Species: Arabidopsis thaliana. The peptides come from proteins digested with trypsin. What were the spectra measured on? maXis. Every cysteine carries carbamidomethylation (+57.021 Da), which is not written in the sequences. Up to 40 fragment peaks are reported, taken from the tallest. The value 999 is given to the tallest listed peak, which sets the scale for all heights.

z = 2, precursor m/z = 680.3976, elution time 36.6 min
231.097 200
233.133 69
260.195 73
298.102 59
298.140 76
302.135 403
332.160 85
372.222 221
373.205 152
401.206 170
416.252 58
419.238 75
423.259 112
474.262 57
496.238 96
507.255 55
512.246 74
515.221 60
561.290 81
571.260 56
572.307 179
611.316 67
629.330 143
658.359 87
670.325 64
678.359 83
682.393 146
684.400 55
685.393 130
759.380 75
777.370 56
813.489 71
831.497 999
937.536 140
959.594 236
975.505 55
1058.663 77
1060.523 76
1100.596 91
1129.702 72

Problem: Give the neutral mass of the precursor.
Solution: In daltons, 1358.781, from (m/z − 1.00728) × 2.

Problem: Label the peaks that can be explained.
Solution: y2 = 260.195 | y3 = 423.259 | y7 = 831.497 | y7(2+) = 416.252 | y8 = 959.594 | y9 = 1058.663 | y10 = 1129.702 | b2 = 231.097 | b3 = 302.135 | b4 = 401.206 | b9 = 937.536 | b10 = 1100.596 | y7-H2O = 813.489 | a4 = 373.205 | internal-PPTLY = 572.307 | internal-PPTLYI = 685.393

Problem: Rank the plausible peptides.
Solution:
- TEAVKPPTLYIK	99%

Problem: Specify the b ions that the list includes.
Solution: b2, b3, b4, b9 and b10.

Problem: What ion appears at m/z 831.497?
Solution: The identity of the m/z 831.497 peak is y7: the last 7 residues (PPTLYIK), charge 1+.

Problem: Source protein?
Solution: Eukaryotic translation initiation factor 3 subunit C (TIF3C1, O49160), residues 100 to 111 (not unique: other genes encoding it, 3).

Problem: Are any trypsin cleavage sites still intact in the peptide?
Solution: The peptide contains none.